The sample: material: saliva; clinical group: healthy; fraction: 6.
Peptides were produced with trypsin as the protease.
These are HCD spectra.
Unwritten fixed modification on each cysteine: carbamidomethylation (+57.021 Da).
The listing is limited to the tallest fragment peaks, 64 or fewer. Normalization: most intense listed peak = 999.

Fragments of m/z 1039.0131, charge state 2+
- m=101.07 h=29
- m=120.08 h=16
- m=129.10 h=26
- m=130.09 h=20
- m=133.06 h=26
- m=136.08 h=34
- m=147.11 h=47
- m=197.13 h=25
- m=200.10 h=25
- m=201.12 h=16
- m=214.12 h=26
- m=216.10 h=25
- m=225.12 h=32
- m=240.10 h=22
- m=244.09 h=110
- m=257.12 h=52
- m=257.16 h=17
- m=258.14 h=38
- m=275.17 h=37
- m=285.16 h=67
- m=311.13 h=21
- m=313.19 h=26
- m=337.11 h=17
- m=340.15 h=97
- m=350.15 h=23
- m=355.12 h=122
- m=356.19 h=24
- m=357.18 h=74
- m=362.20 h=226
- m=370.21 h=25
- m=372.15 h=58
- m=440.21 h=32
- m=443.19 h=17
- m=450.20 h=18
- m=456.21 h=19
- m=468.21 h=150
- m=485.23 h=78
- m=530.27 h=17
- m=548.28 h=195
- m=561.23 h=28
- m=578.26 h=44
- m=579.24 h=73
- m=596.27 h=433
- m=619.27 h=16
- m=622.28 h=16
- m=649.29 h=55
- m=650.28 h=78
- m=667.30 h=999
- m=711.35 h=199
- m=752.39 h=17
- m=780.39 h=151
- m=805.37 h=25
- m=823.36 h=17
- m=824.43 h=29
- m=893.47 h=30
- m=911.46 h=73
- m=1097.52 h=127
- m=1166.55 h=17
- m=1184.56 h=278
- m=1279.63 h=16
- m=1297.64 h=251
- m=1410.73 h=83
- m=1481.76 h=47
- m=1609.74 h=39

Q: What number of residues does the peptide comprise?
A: 18 residues in total.

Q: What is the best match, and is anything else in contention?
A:
1) (pyro)-QLDQQAIISGESIYWSQK, confident, 99%

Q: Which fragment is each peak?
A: 147.11 [y1], 275.17 [y2], 362.20 [y3], 548.28 [y4], 711.35 [y5], 824.43 [y6], 911.46 [y7], 1097.52 [y9], 1184.56 [y10], 1297.64 [y11], 1410.73 [y12], 1481.76 [y13], 225.12 [b2], 340.15 [b3], 468.21 [b4], 596.27 [b5], 667.30 [b6], 780.39 [b7], 893.47 [b8], 129.10 [y1-H2O], 130.09 [y1-NH3], 257.16 [y2-H2O], 258.14 [y2-NH3], 530.27 [y4-H2O], 1279.63 [y11-H2O], 450.20 [b4-H2O], 578.26 [b5-H2O], 579.24 [b5-NH3], 649.29 [b6-H2O], 650.28 [b6-NH3], 197.13 [a2], 440.21 [a4], 752.39 [a7], 200.10 [internal QA], 201.12 [internal IS], 216.10 [internal SQ], 244.09 [internal DQ], 257.12 [internal QQ], 313.19 [internal QAI], 350.15 [internal YW], 357.18 [internal LDQ], 372.15 [internal DQQ], 443.19 [internal DQQA], 485.23 [internal LDQQ], 101.07 [Imm-Q], 136.08 [Imm-Y]

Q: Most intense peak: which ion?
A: m/z 667.30 is b6: the first 6 residues (QLDQQA), charge 1+.

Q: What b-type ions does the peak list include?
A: b2, b3, b4, b5, b6, b7 and b8.

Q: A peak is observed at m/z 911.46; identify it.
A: Peak m/z 911.46 -> y7: the last 7 residues (SIYWSQK), charge 1+.